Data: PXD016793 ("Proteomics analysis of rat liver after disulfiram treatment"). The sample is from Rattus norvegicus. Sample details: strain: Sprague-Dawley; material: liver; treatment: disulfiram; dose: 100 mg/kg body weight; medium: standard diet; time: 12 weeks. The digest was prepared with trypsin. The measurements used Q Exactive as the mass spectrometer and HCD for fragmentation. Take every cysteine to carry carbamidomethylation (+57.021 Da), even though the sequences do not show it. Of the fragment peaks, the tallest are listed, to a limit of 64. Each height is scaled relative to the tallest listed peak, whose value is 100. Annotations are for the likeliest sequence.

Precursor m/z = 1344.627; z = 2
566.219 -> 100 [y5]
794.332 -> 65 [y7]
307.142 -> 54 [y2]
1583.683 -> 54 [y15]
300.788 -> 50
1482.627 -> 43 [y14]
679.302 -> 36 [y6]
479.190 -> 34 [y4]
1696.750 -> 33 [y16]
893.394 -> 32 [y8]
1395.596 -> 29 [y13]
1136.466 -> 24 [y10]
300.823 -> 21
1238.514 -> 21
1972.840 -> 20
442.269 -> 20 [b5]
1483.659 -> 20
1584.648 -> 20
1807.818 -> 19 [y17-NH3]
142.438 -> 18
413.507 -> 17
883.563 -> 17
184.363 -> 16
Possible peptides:
- GLASLFQM(ox)QLTSGTTNEVDISGDCK (prob. 99%)
Explained intensity: 71% | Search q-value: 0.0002 | Species: Rattus norvegicus | Observed mass: 2687.239 Da | Order not shown by the fragments: G1-L5, F6-Q9, G13-T15, N16-E17, G22-D23, C24-K25